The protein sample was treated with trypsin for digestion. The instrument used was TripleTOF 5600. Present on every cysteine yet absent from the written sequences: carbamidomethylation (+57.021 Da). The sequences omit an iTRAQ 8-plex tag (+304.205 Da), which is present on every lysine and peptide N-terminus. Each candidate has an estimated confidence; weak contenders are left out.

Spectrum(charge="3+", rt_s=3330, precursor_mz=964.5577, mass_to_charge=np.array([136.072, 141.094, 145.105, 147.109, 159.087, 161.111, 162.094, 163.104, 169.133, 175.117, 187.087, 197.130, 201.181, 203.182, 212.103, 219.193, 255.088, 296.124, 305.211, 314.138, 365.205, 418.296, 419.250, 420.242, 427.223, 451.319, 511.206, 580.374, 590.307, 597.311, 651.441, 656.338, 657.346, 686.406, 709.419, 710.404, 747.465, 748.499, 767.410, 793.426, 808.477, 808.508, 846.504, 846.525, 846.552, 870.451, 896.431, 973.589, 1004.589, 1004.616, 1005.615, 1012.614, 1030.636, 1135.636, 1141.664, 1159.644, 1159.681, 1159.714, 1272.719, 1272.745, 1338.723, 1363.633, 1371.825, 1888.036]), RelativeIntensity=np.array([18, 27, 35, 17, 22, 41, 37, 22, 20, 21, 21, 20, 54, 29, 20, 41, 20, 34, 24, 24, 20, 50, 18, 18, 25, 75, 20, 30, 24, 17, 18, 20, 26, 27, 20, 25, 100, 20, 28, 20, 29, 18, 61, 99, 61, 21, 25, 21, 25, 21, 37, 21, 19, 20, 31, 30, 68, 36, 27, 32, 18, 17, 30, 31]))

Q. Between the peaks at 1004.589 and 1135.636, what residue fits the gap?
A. Gap 131.047: methionine (M), residue mass 131.040.

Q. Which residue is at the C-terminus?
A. The residue is lysine (K).

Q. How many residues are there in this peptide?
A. 21 residues long.

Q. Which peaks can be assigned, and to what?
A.
  451.319 y1
  808.477 y4
  1004.589 y6
  1135.636 y7
  418.296 b1
  747.465 b4
  846.525 b5
  1159.644 b8
  1272.745 b9
  1371.825 b10
  1888.036 b15
  1012.614 b7-H2O
  296.124 internal PSE-H2O
  314.138 internal PSE
  305.211 whole tag

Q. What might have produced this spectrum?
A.
#1 ITLDVPSELVALSNMPVVEEK | 99%

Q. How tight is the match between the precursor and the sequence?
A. Theory gives m/z 964.5468; the error is then +11.3 ppm.

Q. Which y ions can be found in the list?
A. y1, y4, y6 and y7.

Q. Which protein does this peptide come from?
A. Aminopeptidase (Ahy_A08g038721, A0A445BU74), residues 160 to 180; number of other genes with the same peptide: 2.